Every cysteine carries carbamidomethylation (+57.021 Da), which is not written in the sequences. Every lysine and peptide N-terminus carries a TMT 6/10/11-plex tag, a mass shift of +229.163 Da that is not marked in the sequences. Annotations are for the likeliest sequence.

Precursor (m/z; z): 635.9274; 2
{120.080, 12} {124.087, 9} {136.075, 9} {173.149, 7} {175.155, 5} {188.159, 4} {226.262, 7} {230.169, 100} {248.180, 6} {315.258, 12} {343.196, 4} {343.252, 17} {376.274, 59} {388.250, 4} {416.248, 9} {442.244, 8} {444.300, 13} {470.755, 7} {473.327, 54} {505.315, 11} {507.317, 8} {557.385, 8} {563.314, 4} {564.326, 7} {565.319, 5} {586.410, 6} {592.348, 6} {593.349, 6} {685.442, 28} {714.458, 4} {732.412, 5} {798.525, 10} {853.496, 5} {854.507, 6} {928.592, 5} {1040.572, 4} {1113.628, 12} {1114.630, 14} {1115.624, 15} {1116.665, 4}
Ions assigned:
* 376.274 = y1
* 473.327 = y2
* 586.410 = y3
* 928.592 = y6
* 343.252 = b1
* 444.300 = b2
* 557.385 = b3
* 685.442 = b4
* 798.525 = b5
* 315.258 = a1
* 343.196 = internal TIQ
* 230.169 = cleaved tag
Best candidate: ITIQIPK
Match probability: 65%
Next best: LTIQLPK (prob. 35%)

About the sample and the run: Species of origin: Homo sapiens. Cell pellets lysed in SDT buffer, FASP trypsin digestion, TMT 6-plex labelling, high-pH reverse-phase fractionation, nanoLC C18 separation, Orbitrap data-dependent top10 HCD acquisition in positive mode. Sample conditions: strain: SaOS-2; material: osteosarcoma cells; tmt mix: MST4 overexpression and empty vector control, three replicates each. Digestion protease: trypsin. Which instrument and fragmentation? Orbitrap Fusion and HCD.